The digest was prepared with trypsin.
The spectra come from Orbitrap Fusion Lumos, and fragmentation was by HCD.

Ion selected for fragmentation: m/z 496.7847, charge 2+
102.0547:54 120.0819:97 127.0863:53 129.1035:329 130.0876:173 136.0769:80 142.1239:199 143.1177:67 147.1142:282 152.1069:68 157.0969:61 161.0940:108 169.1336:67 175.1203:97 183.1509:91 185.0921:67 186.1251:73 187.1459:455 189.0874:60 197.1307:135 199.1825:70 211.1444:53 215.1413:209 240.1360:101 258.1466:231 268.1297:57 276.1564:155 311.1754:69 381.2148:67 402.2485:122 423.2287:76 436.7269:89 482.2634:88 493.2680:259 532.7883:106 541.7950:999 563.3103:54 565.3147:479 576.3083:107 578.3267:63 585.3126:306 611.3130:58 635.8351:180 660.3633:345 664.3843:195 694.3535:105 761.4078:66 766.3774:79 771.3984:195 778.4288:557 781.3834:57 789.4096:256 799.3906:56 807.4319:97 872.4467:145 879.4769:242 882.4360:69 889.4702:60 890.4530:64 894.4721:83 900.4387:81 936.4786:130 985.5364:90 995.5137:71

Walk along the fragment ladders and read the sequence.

In neutral form, the 2+ precursor at m/z 496.7847 has a mass of 991.555 Da.

The y series goes from the C-terminus, and its starting value is water plus a proton (19.018):
y1 175.1203: +156.1025 = R
y3 402.2485: +227.1282 = possibly A + R, or L/I + N, or Q + V (order not shown)
y4 565.3147: +163.0662 = Y
y5 664.3843: +99.0696 = V
y6 778.4288: +114.0445 = N
y7 879.4769: +101.0481 = T
Mass difference, last y ion to MH+: 113.09 = L/I

Partial sequence: LTNVY<227.1282>R. Mass does not tell L from I, so L stands for either.

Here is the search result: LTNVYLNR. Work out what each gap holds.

LN accounts for the 227.1282 gap (calc. 227.127).
The peptide's calculated mass is 991.545 Da.

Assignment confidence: very high
Ion assignments: 136.0769 -> imm(Y); 175.1203 -> y1; 187.1459 -> a2; 197.1307 -> b2-H2O; 215.1413 -> b2; 311.1754 -> b3-H2O; 402.2485 -> y3; 565.3147 -> y4; 664.3843 -> y5; 761.4078 -> y6-NH3; 778.4288 -> y6; 879.4769 -> y7